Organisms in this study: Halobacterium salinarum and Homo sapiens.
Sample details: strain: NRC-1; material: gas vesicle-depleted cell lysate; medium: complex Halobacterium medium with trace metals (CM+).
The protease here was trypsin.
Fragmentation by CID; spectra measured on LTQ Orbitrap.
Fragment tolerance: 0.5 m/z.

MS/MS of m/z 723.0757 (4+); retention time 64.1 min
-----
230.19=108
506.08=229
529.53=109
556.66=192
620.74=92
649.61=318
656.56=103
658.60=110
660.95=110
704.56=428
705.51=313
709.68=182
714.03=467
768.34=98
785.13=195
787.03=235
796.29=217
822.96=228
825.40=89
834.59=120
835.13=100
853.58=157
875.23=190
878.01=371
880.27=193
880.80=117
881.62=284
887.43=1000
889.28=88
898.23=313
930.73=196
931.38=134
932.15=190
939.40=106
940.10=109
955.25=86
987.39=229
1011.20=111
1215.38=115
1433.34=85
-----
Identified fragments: {"230.19": "y_2", "796.29": "y_15++", "889.28": "y_17++", "940.10": "y_18++", "714.03": "b_6", "785.13": "b_7", "898.23": "b_8", "1011.20": "b_9", "506.08": "b_9++", "556.66": "b_10++", "649.61": "b_12++", "881.62": "b_16++", "932.15": "b_17++", "930.73": "y_18-H2O++", "987.39": "y_19-H2O++", "880.27": "b_8-H2O or y_17-H2O++"}
Possible peptides:
#1 VNEELEAIITDAFDAMTDAHEDAGTPN, probability 0.90
Elemental formula: C121H185N31O49S; Share of listed intensity explained: 42%; Bond coverage: 9 of 26; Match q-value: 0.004; Protein: NADP-specific glutamate dehydrogenase A1 (gdhA1, Q9HRM7); Position in protein: 367-393; Taxon: Halobacterium salinarum; Neutral mass: 2888.274 Da; Cleavage: one end was not made by the enzyme